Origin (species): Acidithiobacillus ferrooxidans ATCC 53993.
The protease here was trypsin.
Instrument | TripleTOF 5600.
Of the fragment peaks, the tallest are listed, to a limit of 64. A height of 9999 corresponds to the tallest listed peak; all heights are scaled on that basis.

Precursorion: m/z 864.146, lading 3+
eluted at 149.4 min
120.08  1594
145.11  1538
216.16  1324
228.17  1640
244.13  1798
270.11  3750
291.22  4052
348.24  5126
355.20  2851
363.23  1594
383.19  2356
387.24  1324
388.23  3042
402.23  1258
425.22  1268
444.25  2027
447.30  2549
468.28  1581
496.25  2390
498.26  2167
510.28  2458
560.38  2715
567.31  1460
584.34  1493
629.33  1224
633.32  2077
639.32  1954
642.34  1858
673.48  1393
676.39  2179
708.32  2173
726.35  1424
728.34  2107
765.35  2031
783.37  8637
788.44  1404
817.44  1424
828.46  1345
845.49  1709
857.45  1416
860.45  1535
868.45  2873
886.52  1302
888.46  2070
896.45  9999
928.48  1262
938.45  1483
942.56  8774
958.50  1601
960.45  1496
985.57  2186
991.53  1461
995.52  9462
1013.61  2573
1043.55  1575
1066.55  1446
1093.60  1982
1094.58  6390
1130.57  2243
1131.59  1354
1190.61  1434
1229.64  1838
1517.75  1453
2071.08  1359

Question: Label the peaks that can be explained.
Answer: 145.11: whole tag, 270.11: int(PGD), 291.22: y1, 348.24: y2, 383.19: b6-H2O^2, 447.30: y3, 498.26: b8^2, 510.28: b3, 560.38: y4, 639.32: b4, 673.48: y5, 726.35: b5, 783.37: b6, 896.45: b7, 942.56: y8, 995.52: b8, 1013.61: y9, 1094.58: b9

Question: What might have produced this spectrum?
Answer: [+144.1021]-HLDESGIVVIGAELAPGDILVGK[+144.1021]
Confidence in the match: confident, 99%

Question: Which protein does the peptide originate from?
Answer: DNA-directed RNA polymerase subunit beta (rpoB, B5ELX2), residues 873 to 895.

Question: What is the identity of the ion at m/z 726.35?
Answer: The identity of the m/z 726.35 peak is b5: the first 5 residues (HLDES), charge 1+.